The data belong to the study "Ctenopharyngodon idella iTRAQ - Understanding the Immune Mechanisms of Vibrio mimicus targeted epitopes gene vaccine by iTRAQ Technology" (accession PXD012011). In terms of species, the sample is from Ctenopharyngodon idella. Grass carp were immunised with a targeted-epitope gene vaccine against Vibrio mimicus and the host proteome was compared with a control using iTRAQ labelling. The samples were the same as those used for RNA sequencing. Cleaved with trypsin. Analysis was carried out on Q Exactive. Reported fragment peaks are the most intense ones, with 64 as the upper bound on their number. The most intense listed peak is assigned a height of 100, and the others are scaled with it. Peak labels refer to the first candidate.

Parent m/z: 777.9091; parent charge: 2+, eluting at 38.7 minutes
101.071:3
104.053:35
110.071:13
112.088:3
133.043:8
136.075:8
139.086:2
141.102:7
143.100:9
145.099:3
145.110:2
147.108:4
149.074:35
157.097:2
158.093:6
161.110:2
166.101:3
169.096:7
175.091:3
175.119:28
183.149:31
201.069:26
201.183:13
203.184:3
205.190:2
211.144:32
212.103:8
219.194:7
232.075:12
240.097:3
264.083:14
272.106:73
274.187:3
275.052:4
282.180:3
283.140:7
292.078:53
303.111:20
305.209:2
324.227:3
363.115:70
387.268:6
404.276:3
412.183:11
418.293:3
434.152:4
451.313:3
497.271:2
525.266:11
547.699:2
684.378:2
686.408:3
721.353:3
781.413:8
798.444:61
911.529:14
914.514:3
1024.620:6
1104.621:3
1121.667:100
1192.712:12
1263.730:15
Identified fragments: 175.119: y1+ +R, 274.187: y2+ +V, 387.268: y3+ +I, 798.444: y7+, 911.529: y8+ +I, 1024.620: y9+ +I, 1121.667: y10+ +P, 1192.712: y11+ +A, 1263.730: y12+ +A, 292.078: b2+ +MC(+57.02), 363.115: b3+ +A, 434.152: b4+ +A, 158.093: y1-NH3+, 781.413: y7-NH3+, 264.083: a2+, 141.102: int. AP-CO, 169.096: int. AP, 183.149: int. PI-CO, 211.144: int. PI, 212.103: int. PN, 232.075: int. C(+57.02)A, 282.180: int. API, 283.140: int. PNA, 303.111: int. C(+57.02)AA, 324.227: int. PII, 412.183: int. PNAE, 525.266: int. PNAEI, 104.053: Imm-M, 112.088: Imm-R-NH3, 133.043: Imm-C(cam)
Best candidate: MC(+57.02)AAPIIPNAEIVR
P(correct): 99%
Formula: C67H115N19O19S2 | Theoretical neutral mass: 1553.8058 Da | Precursor error: -1.4 ppm | Matched intensity: 71% | Bonds covered: 9 of 13 | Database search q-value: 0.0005 | Protein match: Putative complement factor h (FH, A0A3Q9U4I2) | Organism: Ctenopharyngodon idella | Neutral mass: 1553.804 Da